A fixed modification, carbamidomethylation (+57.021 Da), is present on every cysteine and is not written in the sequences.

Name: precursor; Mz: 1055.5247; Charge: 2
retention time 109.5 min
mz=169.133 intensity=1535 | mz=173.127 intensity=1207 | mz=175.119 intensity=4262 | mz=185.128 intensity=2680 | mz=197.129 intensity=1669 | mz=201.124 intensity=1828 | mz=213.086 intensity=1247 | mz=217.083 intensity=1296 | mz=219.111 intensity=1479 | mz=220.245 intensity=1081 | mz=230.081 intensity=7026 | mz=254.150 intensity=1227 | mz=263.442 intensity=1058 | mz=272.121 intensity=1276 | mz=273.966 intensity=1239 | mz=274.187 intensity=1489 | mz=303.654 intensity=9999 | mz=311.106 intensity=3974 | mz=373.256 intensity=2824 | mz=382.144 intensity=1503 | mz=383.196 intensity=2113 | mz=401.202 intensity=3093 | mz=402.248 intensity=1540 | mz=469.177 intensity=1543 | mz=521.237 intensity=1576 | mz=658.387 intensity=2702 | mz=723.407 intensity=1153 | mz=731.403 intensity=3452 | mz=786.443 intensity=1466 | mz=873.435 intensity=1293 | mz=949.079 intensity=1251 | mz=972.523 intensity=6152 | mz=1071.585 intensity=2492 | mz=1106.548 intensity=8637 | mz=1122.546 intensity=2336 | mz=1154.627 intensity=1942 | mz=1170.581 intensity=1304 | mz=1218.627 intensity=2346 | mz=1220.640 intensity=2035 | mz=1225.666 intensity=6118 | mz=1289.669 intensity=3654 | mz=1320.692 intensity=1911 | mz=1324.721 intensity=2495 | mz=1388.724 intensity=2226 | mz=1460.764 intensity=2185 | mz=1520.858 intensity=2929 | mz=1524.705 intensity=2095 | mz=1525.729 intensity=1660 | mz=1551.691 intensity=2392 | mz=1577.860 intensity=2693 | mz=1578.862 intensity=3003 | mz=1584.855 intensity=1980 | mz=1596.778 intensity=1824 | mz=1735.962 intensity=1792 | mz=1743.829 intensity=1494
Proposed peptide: YM[Oxidation]ASGPVVAM[Oxidation]VWQGLDVVR (99%)
Elemental formula: C94H148N24O27S2; Calculated monoisotopic mass: 2109.0387 Da; Precursor mass error: -1.8 ppm; Cleavages seen: 14 of 18; From protein: Nucleoside diphosphate kinase 3 (NME3, Q13232); Protein's organism: Homo sapiens; Order taken from the database: Y1-M2, P6-V7, G14-D16
Peak assignments: 175.119 -> y1 | 254.150 -> internal GPV | 274.187 -> y2 | 311.106 -> b2 | 373.256 -> y3 | 382.144 -> b3 | 469.177 -> b4 | 658.387 -> y6 | 786.443 -> y7 | 972.523 -> y8 | 1071.585 -> y9 | 1154.627 -> y10-CH4SO | 1218.627 -> y10 | 1225.666 -> y11-CH4SO | 1289.669 -> y11 | 1388.724 -> y12 | 1520.858 -> y14-CH4SO | 1584.855 -> y14

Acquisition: The study's record names Caenorhabditis elegans and Homo sapiens. Digestion protease: trypsin. Instrument: Q Exactive HF; fragmentation: HCD.